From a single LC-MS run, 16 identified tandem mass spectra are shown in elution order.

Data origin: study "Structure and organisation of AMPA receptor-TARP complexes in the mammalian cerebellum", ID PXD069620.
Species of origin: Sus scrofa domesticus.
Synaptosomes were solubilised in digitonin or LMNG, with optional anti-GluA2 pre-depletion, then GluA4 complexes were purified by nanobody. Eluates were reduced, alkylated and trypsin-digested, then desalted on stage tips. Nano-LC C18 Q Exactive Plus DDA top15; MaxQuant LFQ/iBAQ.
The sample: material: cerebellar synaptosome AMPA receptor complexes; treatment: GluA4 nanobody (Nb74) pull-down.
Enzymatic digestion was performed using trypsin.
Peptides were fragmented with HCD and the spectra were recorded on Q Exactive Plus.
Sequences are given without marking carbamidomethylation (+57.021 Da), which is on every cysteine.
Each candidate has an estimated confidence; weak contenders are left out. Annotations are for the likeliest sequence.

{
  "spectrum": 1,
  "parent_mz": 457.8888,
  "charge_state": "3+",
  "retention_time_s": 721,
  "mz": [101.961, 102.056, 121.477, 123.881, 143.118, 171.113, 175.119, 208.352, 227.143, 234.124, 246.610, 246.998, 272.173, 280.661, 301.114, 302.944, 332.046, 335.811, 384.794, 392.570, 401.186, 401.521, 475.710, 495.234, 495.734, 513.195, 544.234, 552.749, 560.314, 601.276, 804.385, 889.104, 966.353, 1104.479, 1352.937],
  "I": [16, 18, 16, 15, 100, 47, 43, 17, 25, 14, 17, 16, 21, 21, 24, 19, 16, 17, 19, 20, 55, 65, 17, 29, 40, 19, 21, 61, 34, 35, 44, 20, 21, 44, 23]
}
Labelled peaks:
a2: 143.118
y11+++ iso1: 401.521
y10++: 552.749
y11+++: 401.186
b2: 171.113
y7: 804.385
y1: 175.119
y11++: 601.276
y5: 560.314
y9++: 495.234
int(DGQ): 301.114
y5++: 280.661
y10-NH3++: 544.234
int(PDGQD): 513.195
imm E: 102.056
Possible sequences:
1. AVPDGQDEGAEKR, secure

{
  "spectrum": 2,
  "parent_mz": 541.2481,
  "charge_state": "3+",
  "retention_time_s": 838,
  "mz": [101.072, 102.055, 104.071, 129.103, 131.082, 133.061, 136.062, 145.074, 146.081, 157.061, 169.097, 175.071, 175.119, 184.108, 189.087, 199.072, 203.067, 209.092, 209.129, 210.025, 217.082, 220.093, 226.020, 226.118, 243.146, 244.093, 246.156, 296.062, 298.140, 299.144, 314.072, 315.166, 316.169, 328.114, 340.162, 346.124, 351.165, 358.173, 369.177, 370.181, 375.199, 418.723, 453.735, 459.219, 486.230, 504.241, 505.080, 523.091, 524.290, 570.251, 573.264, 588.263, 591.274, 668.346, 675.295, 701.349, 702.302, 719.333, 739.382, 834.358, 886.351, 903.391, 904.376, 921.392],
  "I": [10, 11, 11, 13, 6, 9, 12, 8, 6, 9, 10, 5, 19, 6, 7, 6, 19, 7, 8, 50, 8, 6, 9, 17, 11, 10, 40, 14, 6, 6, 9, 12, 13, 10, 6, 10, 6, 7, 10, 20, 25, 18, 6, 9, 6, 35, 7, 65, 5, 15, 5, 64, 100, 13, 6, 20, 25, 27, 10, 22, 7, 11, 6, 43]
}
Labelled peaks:
y5: 591.274
b5: 588.263
y8: 921.392
y2: 246.156
y4: 504.241
y6: 719.333
y3: 375.199
y6-NH3: 702.302
y7: 834.358
b6: 701.349
int(SD): 203.067
y1: 175.119
b2-NH3: 226.118
b5-H2O: 570.251
b2: 243.146
imm E: 102.055
int(DTE): 346.124
int(DTE-H2O): 328.114
imm Q: 101.072
int(DQ): 244.093
b4: 459.219
int(DT): 217.082
b3: 358.173
int(DT-CO): 189.087
b3-H2O: 340.162
int(DT-H2O): 199.072
y4-H2O: 486.230
y6-H2O++: 351.165
int(SD-CO): 175.071
y5-H2O: 573.264
Possible sequences:
1. NKDTEISDQSEEAR, secure

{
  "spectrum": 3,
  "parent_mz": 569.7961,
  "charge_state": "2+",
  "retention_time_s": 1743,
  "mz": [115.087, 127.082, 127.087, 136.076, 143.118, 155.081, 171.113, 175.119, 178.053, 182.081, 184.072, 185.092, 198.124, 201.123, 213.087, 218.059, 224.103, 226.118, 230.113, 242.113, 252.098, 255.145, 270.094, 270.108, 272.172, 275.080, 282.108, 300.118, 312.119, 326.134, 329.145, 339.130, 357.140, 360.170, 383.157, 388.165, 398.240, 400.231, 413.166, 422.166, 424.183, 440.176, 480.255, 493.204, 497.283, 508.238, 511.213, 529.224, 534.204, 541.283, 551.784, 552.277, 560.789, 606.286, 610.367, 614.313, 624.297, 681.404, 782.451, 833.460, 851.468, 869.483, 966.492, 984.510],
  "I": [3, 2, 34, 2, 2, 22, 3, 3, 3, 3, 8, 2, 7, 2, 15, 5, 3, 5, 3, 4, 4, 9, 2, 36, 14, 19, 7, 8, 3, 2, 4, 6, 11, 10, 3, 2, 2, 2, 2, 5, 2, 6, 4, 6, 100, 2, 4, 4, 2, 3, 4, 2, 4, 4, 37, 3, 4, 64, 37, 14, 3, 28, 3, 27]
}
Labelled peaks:
y4: 497.283
y6: 681.404
y5: 610.367
y7: 782.451
b3: 270.108
a2: 127.087
y8: 869.483
y9: 984.510
b2: 155.081
int(PD): 213.087
y2: 272.172
b4: 357.140
y2-NH3: 255.145
int(PDS): 300.118
int(PDS-H2O): 282.108
int(PQ-CO): 198.124
b4-H2O: 339.130
b5-H2O: 440.176
int(PQ): 226.118
b6: 529.224
a4: 329.145
b6-H2O: 511.213
b3-H2O: 252.098
b7-H2O: 624.297
p-H2O++: 560.789
a3: 242.113
y4-NH3: 480.255
y9-H2O: 966.492
y1: 175.119
y10++: 541.283
y8-H2O: 851.468
y3: 400.231
int(PD-CO): 185.092
Possible sequences:
1. GPDSTALPQPR, secure

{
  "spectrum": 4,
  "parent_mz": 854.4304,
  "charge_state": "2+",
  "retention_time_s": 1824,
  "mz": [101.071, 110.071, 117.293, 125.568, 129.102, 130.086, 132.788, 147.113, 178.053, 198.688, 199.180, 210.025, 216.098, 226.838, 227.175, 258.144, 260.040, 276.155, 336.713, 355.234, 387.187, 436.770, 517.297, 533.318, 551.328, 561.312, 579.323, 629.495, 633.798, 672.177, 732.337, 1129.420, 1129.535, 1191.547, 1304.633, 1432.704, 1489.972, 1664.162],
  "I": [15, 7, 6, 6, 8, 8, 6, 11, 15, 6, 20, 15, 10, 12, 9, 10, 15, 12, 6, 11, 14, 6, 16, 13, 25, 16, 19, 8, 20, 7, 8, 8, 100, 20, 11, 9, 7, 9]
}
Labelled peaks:
y10: 1129.535
a5: 551.328
y11++: 633.798
a2: 199.180
b5: 579.323
b5-H2O: 561.312
y4: 517.297
imm Q: 101.071
y3-NH3: 387.187
y2: 276.155
y1: 147.113
b3: 355.234
y2-H2O: 258.144
int(QS): 216.098
b2: 227.175
b13: 1432.704
y1-H2O: 129.102
y1-NH3: 130.086
y13-H2O++: 732.337
imm H: 110.071
Possible sequences:
1. LIQSHPEAAEDLQEK, secure

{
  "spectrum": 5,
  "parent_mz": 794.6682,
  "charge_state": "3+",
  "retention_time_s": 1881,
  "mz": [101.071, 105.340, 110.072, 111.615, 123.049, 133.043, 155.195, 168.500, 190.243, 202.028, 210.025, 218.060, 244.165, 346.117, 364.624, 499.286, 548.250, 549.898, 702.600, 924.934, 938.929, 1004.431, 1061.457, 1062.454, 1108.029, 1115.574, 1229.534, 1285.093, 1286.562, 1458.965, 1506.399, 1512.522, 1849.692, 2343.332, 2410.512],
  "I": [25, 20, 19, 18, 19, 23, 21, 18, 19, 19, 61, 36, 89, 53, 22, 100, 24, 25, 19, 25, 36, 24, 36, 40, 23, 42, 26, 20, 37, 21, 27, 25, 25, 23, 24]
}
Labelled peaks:
y5: 499.286
y2: 244.165
b3: 346.117
y10 iso1: 1062.454
y13: 1286.562
y10: 1061.457
b2: 218.060
y19++: 938.929
y12: 1229.534
imm Q: 101.071
y9: 1004.431
a1: 133.043
imm H: 110.072
Possible sequences:
1. CGQCPDGHALGPAGCETDPSAPK, probable

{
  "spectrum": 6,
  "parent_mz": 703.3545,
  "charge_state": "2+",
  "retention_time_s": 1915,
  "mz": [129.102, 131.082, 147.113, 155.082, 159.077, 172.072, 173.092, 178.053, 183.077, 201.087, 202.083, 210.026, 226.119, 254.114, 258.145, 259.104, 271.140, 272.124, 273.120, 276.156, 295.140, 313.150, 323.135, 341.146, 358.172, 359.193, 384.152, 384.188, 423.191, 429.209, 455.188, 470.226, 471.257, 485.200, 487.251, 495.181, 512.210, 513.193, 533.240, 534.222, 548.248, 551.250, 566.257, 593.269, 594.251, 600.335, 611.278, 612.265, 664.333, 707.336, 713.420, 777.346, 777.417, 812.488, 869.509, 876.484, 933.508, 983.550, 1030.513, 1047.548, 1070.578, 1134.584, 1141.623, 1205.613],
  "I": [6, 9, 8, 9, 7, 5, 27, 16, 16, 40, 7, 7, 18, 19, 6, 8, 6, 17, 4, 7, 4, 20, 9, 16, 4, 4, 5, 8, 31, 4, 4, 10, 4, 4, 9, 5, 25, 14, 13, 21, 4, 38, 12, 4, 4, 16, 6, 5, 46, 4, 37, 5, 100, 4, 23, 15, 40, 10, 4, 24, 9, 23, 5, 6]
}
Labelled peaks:
y6: 777.417
y5: 664.333
b2: 201.087
y8: 933.508
y4: 551.250
y6-CH4SO: 713.420
y3: 423.191
a2: 173.092
b6-H2O: 512.210
y9: 1047.548
y10: 1134.584
y8-CH4SO: 869.509
y4-NH3: 534.222
b3-H2O: 254.114
b3: 272.124
b2-H2O: 183.077
b4-H2O: 341.146
y5-CH4SO: 600.335
y7: 876.484
b6-NH3: 513.193
y4-H2O: 533.240
y9-CH4SO: 983.550
int(AS-CO): 131.082
y4-CH4SO: 487.251
y10-CH4SO: 1070.578
int(SNG): 259.104
y1: 147.113
int(AS): 159.077
int(SN): 202.083
y2: 276.156
b7-H2O: 611.278
y11: 1205.613
y1-H2O: 129.102
int(NGV): 271.140
y2-H2O: 258.145
b7-NH3: 612.265
int(NG): 172.072
y11-CH4SO: 1141.623
int(SNGV): 358.172
b5-H2O: 455.188
y3-CH4SO: 359.193
y7-CH4SO: 812.488
int(ASN): 273.120
Possible sequences:
1. EAASNGVLIQM[Oxidation]EK, secure

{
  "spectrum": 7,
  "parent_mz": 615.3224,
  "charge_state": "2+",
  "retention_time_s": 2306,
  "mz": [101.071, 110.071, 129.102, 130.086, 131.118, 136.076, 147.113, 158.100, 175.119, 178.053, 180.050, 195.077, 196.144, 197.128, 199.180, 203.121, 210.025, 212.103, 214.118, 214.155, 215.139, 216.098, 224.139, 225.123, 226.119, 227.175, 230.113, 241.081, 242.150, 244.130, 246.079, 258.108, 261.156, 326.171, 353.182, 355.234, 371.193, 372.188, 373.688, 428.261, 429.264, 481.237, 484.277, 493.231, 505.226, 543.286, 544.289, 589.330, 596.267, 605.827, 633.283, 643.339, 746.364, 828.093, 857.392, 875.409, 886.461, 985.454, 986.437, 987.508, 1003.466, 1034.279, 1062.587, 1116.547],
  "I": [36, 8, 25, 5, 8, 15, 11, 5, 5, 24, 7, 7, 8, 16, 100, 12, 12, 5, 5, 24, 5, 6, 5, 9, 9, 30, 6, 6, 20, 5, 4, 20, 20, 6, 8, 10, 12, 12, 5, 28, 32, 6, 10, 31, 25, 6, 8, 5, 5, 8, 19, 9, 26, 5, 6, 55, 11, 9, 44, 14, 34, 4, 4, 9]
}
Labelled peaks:
a2: 199.180
y7: 875.409
y8-NH3: 986.437
imm Q: 101.071
y8: 1003.466
y8-H2O++: 493.231
b2: 227.175
y6: 746.364
y1-H2O: 129.102
y4: 505.226
int(LQ-CO): 214.155
int(QE): 258.108
int(LQ): 242.150
y2: 261.156
y5: 633.283
int(LQE): 371.193
y3-H2O: 372.188
y1: 147.113
b3: 355.234
b4: 484.277
y9: 1116.547
y8-H2O: 985.454
int(LQE-H2O): 353.182
y7-H2O: 857.392
int(QE-CO): 230.113
y2-NH3: 244.130
y6++: 373.688
y1-NH3: 130.086
Possible sequences:
1. LLQELQDENK, secure

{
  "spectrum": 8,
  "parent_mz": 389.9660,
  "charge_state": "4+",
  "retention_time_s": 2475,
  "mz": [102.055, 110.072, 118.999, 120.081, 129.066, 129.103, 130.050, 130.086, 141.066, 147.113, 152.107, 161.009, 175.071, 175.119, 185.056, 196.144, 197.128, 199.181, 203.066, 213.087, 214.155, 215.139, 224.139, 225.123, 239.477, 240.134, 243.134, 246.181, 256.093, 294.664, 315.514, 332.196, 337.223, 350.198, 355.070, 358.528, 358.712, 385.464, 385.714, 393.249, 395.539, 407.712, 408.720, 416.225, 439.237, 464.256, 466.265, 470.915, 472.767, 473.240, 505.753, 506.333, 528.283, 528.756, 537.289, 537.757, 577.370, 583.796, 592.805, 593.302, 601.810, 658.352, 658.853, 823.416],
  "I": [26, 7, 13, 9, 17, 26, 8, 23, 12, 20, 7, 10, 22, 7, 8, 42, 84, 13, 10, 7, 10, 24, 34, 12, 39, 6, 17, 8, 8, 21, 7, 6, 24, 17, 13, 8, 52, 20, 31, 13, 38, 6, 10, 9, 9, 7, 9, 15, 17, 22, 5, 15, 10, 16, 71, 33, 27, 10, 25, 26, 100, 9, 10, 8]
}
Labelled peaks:
y9++: 601.810
y8++: 537.289
y5++: 358.712
y5+++: 239.477
b2-H2O: 224.139
p-H2O++++ iso1: 385.714
y1-H2O: 129.103
y9-NH3++: 593.302
imm E: 102.055
y9-H2O++: 592.805
int(LE-CO): 215.139
b3-H2O: 337.223
y1-NH3: 130.086
y1: 147.113
p-H2O++++: 385.464
y7++: 472.767
int(LE): 243.134
y5-NH3++: 350.198
b11+++: 470.915
b2-NH3: 225.123
y10++ iso1: 658.853
y8-H2O++: 528.283
a2: 214.155
y6++: 416.225
y10+++: 439.237
b4-H2O: 466.265
y10++: 658.352
b7-H2O: 823.416
y8+++: 358.528
y7+++: 315.514
y7-NH3++: 464.256
y6-NH3++: 407.712
Possible sequences:
1. QLLEELDRRQEK, secure

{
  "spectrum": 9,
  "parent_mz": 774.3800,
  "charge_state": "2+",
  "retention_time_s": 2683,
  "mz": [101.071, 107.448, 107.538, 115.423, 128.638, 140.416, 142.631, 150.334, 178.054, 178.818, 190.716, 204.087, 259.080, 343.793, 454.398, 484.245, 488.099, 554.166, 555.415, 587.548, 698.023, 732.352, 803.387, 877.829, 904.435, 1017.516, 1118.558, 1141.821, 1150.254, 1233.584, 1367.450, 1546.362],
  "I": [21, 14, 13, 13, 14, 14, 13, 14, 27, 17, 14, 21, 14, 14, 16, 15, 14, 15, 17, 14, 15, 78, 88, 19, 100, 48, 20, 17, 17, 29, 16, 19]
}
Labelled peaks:
y8: 904.435
y7: 803.387
y6: 732.352
y9: 1017.516
y11: 1233.584
imm Q: 101.071
y10: 1118.558
Possible sequences:
1. VSQDTLTAGEEEIR, probable

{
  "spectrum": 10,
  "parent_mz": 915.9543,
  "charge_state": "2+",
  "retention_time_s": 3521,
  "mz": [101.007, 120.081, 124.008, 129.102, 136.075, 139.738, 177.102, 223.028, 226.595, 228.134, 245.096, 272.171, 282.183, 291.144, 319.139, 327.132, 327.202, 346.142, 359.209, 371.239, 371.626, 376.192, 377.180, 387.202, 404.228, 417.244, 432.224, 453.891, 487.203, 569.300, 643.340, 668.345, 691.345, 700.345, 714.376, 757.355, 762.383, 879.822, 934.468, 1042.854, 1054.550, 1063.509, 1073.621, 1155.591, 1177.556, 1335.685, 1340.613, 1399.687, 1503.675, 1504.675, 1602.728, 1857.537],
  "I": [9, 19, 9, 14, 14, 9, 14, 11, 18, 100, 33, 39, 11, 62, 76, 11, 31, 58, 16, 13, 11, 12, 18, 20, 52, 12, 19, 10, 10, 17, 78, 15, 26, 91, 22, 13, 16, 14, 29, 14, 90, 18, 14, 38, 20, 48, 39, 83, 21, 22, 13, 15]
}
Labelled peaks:
y14++: 700.345
y11: 1054.550
y14: 1399.687
y6: 643.340
b4: 319.139
a4: 291.144
int(PM[Oxidation]T): 346.142
a5: 404.228
y14-CH4SO: 1335.685
y12: 1155.591
y14-H2O++: 691.345
y7: 714.376
imm F: 120.081
b5: 432.224
y12-H2O++: 569.300
y14-CH4SO++: 668.345
y1-H2O: 129.102
y4: 417.244
Possible sequences:
1. GGGFLPM[Oxidation]TPTAAAPEGNVK, probable

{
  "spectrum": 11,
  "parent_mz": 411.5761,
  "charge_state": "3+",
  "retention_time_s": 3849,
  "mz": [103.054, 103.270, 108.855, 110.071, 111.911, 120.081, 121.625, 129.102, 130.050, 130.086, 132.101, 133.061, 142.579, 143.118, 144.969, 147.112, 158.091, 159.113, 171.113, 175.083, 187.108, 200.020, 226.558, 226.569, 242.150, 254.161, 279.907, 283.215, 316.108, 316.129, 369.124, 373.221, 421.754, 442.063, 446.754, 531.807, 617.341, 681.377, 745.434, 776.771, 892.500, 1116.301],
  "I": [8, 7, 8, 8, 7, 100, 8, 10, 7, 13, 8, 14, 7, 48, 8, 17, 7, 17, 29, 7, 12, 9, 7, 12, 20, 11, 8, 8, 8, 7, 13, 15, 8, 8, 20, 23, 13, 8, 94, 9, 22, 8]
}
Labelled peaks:
imm F: 120.081
y6: 745.434
a2: 143.118
b2: 171.113
y9++: 531.807
y7: 892.500
int(AGL): 242.150
y7++: 446.754
y1: 147.112
y6++: 373.221
y1-NH3: 130.086
int(PR): 254.161
y1-H2O: 129.102
Possible sequences:
1. VAGLFPRPTFK, probable

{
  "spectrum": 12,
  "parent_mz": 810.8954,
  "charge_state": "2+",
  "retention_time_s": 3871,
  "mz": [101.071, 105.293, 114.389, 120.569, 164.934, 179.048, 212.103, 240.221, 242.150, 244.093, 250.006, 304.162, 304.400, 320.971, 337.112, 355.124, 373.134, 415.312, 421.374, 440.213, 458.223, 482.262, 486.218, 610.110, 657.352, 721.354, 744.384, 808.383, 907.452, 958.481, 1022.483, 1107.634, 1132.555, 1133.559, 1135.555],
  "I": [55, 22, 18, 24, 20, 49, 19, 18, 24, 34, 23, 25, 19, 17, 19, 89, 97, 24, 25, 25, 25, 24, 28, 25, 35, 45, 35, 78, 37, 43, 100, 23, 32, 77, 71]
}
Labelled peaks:
y10: 1022.483
b3: 373.134
b3-H2O: 355.124
y8: 808.383
y11: 1135.555
imm Q: 101.071
y7: 721.354
y10-CH4SO: 958.481
y9: 907.452
y7-CH4SO: 657.352
y8-CH4SO: 744.384
int(DQ): 244.093
b4: 486.218
a4: 458.223
int(QI): 242.150
Possible sequences:
1. EDQILDVSGADM[Oxidation]LAK, probable

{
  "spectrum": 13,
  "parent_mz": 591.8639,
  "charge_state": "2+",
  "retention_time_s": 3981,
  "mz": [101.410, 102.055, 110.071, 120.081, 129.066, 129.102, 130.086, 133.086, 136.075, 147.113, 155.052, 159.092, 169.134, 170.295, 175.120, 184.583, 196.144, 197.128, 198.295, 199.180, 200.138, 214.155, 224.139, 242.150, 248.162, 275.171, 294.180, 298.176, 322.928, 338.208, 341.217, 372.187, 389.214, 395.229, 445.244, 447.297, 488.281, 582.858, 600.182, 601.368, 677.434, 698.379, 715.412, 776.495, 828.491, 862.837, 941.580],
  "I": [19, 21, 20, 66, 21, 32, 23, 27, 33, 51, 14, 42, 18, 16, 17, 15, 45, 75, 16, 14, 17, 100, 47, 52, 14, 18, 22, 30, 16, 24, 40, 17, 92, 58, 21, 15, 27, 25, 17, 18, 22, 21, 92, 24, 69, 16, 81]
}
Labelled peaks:
a2: 214.155
y3: 389.214
y6: 715.412
y8: 941.580
y7: 828.491
b2: 242.150
y1: 147.113
b2-H2O: 224.139
int(IIN): 341.217
y1-H2O: 129.102
y4: 488.281
p-H2O++: 582.858
b7-H2O: 776.495
b3-NH3: 338.208
y1-NH3: 130.086
b6-H2O: 677.434
y6-NH3: 698.379
y2: 275.171
y5: 601.368
y3-NH3: 372.187
Possible sequences:
1. QIIINLVNQK, secure

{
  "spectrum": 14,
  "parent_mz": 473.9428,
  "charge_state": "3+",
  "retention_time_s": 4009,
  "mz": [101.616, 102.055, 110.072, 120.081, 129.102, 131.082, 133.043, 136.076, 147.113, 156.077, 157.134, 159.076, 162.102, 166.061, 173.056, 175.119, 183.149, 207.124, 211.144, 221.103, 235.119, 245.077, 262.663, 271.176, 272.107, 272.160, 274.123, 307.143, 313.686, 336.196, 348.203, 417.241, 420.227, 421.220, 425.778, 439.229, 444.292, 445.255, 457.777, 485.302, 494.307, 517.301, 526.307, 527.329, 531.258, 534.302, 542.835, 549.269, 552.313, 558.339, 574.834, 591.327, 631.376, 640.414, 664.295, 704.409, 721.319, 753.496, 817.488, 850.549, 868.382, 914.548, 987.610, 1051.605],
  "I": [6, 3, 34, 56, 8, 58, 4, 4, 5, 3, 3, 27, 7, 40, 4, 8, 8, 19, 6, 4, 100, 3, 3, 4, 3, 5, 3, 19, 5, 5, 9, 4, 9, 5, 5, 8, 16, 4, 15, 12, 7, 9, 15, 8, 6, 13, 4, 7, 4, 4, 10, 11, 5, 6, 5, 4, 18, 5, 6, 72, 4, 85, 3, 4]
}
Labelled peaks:
y8: 914.548
y8-CH4SO: 850.549
a2: 131.082
imm H: 110.072
b2: 159.076
y4: 444.292
y9++: 526.307
y8++: 457.777
y5: 591.327
y10++: 574.834
int(IPH): 348.203
y1: 175.119
y5-CH4SO: 527.329
y9-CH4SO++: 494.307
y7: 817.488
y6-CH4SO: 640.414
y11++: 631.376
y7-CH4SO: 753.496
y8-CH4SO++: 425.778
b3: 272.160
y6: 704.409
int(IPHP): 445.255
y10-CH4SO++: 542.835
y2-NH3: 271.176
y9: 1051.605
int(PHPLI): 558.339
y9-CH4SO: 987.610
Possible sequences:
1. SAIPHPLIM[Oxidation]GVIR, secure
Likely interfering peptide: SLHTLFGDELCK, charge 3, m/z 473.90; its peaks: y1 147.113, y2 307.143, y3 420.227, b4 439.229, y4 549.269, b5 552.313, y5 664.295, y6 721.319, y7 868.382

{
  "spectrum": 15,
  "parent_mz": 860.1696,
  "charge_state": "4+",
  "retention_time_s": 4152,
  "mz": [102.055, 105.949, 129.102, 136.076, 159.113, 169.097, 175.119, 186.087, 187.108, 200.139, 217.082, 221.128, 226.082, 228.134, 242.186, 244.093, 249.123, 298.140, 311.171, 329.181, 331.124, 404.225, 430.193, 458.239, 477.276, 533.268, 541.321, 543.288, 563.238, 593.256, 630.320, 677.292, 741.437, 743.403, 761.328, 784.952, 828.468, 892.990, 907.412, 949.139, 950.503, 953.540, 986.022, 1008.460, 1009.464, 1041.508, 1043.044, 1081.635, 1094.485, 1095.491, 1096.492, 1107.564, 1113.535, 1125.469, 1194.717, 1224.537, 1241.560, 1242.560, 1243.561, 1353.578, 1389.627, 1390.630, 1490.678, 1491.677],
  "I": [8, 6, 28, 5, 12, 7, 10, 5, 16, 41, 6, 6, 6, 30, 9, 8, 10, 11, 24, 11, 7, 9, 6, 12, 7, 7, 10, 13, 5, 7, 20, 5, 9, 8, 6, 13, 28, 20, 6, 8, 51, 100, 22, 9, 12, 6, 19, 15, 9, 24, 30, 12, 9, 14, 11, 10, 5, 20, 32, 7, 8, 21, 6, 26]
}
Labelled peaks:
y9: 953.540
y18++: 950.503
y16++: 828.468
y19++: 986.022
y17++: 892.990
y6: 630.320
y20++: 1043.044
b2: 187.108
y10: 1081.635
b10: 1125.469
y15++: 784.952
y5: 543.288
y21++: 1107.564
a2: 159.113
b3-H2O: 298.140
y11: 1194.717
b11: 1224.537
y1: 175.119
y10++: 541.321
y31+++: 1113.535
int(LK): 242.186
y14++: 741.437
imm E: 102.055
y27+++: 949.139
int(EN): 244.093
y7: 743.403
b2-H2O: 169.097
b12: 1353.578
int(SEN): 331.124
y9++: 477.276
b5: 593.256
int(EN-H2O): 226.082
b4: 430.193
y29+++: 1041.508
int(SE): 217.082
b10++: 563.238
int(NA): 186.087
b12++: 677.292
imm Y: 136.076
Possible sequences:
1. VSENYSDKSDVENADESSSSILKPLISPAAER, secure
Likely interfering peptide: NITFFSTNCVEGTAR, charge 2, m/z 858.90; its peaks: b2 228.134, b3 329.181, y4 404.225, y5 533.268, y10 1094.485, y11 1241.560

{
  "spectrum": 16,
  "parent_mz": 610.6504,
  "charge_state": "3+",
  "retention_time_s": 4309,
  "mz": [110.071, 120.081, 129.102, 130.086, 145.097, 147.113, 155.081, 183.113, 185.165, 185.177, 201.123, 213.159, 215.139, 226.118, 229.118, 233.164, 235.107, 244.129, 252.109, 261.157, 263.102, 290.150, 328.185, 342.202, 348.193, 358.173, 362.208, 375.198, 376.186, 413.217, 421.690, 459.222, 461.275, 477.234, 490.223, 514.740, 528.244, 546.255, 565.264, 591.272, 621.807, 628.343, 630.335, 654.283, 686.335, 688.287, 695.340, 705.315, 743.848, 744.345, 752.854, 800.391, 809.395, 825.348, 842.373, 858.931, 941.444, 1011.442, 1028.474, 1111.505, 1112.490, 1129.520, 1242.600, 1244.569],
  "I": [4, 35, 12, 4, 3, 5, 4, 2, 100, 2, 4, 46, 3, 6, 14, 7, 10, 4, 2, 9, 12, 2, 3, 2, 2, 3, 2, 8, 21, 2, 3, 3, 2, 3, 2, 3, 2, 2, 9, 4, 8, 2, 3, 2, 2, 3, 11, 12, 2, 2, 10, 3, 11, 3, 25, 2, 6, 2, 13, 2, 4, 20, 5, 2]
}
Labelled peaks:
a2: 185.165
b2: 213.159
imm F: 120.081
y7: 842.373
int(IDF): 376.186
y10: 1129.520
int(ID): 229.118
y9: 1028.474
y1-H2O: 129.102
int(DF): 263.102
y6: 705.315
y12++: 695.340
y14++: 809.395
y13++: 752.854
int(DF-CO): 235.107
y10++: 565.264
y2: 261.157
y11++: 621.807
y3: 375.198
y8: 941.444
y1: 147.113
y11: 1242.600
y5: 591.272
y10-NH3: 1112.490
y2-NH3: 244.129
imm H: 110.071
y1-NH3: 130.086
int(ID-CO): 201.123
y9++: 514.740
y7++: 421.690
int(VID): 328.185
int(LT): 215.139
y7-NH3: 825.348
y6-NH3: 688.287
y3-NH3: 358.173
int(DFLT): 477.234
y14-H2O++: 800.391
y13-NH3++: 744.345
y12-H2O++: 686.335
y9-NH3: 1011.442
y13-H2O++: 743.848
y15++: 858.931
int(HN): 252.109
y4: 490.223
y10-H2O: 1111.505
int(FLT): 362.208
Possible sequences:
1. LVIDFLTSVHNTDNNK, secure